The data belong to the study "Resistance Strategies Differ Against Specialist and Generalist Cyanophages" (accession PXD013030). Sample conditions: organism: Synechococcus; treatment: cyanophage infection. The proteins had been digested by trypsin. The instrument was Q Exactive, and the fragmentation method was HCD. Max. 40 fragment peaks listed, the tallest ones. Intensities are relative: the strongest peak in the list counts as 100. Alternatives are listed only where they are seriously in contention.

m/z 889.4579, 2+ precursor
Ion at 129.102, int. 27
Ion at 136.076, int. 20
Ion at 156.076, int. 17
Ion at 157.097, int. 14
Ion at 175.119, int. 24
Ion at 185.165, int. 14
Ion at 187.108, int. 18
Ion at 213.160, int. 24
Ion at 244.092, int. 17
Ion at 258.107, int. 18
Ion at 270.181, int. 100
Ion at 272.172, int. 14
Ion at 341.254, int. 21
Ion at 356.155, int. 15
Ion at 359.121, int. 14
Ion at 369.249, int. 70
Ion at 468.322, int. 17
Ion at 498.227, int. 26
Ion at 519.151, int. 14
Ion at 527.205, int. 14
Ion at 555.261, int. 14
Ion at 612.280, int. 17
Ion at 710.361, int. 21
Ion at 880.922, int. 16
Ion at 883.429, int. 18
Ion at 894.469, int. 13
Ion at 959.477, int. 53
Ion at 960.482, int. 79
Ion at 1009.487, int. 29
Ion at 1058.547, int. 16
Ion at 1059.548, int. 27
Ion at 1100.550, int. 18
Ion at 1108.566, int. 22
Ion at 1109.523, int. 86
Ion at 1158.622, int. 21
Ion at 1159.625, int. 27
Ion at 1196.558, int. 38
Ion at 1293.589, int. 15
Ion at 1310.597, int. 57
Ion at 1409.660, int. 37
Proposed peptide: GIVVVNSPEGNTIAAAEH
Estimated probability: 98%
Alternatives: none close
Modifications: none | Molecular formula: C76H124N22O27 | Theoretical neutral mass: 1776.9006 Da | Matched intensity: 51% | Backbone bonds with an ion: 9 of 17 | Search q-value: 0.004 | Observed mass: 1776.901 Da | Specificity: one end was not made by the enzyme
Peak annotations:
Ion at 129.102, int. 27 (?)
Ion at 136.076, int. 20 (?)
Ion at 156.076, int. 17 (y1)
Ion at 157.097, int. 14 (?)
Ion at 175.119, int. 24 (?)
Ion at 185.165, int. 14 (internal-IV-28)
Ion at 187.108, int. 18 (?)
Ion at 213.160, int. 24 (internal-IV)
Ion at 244.092, int. 17 (?)
Ion at 258.107, int. 18 (?)
Ion at 270.181, int. 100 (b3)
Ion at 272.172, int. 14 (?)
Ion at 341.254, int. 21 (a4)
Ion at 356.155, int. 15 (y3)
Ion at 359.121, int. 14 (?)
Ion at 369.249, int. 70 (b4)
Ion at 468.322, int. 17 (b5)
Ion at 498.227, int. 26 (y5)
Ion at 519.151, int. 14 (?)
Ion at 527.205, int. 14 (?)
Ion at 555.261, int. 14 (y11^2)
Ion at 612.280, int. 17 (?)
Ion at 710.361, int. 21 (?)
Ion at 880.922, int. 16 (?)
Ion at 883.429, int. 18 (y9)
Ion at 894.469, int. 13 (?)
Ion at 959.477, int. 53 (?)
Ion at 960.482, int. 79 (?)
Ion at 1009.487, int. 29 (?)
Ion at 1058.547, int. 16 (?)
Ion at 1059.548, int. 27 (?)
Ion at 1100.550, int. 18 (?)
Ion at 1108.566, int. 22 (?)
Ion at 1109.523, int. 86 (y11)
Ion at 1158.622, int. 21 (?)
Ion at 1159.625, int. 27 (?)
Ion at 1196.558, int. 38 (y12)
Ion at 1293.589, int. 15 (y13-17)
Ion at 1310.597, int. 57 (y13)
Ion at 1409.660, int. 37 (y14)